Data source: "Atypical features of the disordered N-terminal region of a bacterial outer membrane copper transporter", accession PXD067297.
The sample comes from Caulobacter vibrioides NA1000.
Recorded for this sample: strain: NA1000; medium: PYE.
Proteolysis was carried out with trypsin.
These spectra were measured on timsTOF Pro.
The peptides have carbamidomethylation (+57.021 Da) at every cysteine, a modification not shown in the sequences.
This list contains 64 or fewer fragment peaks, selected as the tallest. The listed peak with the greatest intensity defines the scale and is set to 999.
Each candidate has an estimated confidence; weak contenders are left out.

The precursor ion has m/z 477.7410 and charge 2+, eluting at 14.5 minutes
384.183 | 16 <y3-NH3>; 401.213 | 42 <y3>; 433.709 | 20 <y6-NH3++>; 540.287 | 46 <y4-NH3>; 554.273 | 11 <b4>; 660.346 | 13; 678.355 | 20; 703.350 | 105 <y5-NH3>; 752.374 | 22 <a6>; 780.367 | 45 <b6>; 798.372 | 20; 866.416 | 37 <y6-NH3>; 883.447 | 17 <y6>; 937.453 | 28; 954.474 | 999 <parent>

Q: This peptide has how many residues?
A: Peptide length = 7 residues.

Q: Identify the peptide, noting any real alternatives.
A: AYYRPER
ID confidence: high, 98%

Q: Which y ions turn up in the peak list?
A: y3 and y6.

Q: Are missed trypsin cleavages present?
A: No site was missed.

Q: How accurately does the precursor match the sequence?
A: Compared with the calculated m/z (477.7432), the error amounts to -4.7 ppm.